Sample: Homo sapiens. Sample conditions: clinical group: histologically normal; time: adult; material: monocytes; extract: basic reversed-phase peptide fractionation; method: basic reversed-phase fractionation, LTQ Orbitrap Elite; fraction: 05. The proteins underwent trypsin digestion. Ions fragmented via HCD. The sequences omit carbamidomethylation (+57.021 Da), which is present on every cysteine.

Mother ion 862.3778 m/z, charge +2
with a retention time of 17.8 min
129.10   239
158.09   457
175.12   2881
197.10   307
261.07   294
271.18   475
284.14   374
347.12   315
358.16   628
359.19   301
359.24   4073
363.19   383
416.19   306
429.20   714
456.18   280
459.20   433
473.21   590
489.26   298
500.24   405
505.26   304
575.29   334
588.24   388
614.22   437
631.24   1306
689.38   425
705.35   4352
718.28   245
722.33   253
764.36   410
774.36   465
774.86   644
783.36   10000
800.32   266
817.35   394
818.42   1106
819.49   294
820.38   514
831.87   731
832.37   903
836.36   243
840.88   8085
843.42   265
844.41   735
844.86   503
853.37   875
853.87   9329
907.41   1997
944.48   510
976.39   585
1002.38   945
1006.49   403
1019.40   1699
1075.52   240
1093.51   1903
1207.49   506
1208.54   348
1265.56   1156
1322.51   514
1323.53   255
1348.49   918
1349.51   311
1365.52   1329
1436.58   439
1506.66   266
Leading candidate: (+43.01)-DSGRGDSVSDSGSDALR [99%]
Theoretical neutral mass: 1722.7405 Da | Explained intensity: 67% | Bonds covered: 10 of 16 | Protein: Programmed cell death protein 4 (PDCD4, Q53EL6) | Species: Homo sapiens | Neutral mass: 1722.741 Da
Fragment assignments: [(158.09, "y1-NH3"), (175.12, "y1"), (271.18, "y2-NH3"), (347.12, "int. SDSG"), (359.24, "y3"), (416.19, "int. RGDS"), (459.20, "b4"), (614.22, "b6-NH3"), (631.24, "b6"), (705.35, "y7"), (718.28, "b7"), (774.36, "y16-H2O++"), (774.86, "y16-H2O++ M+1"), (783.36, "y16++"), (800.32, "b8-NH3"), (820.38, "y8"), (853.37, "precursor-H2O++"), (853.87, "precursor-NH3++"), (907.41, "y9"), (1002.38, "b10-NH3"), (1006.49, "y10"), (1019.40, "b10"), (1093.51, "y11"), (1208.54, "y12"), (1265.56, "y13"), (1348.49, "b14-NH3"), (1365.52, "b14")]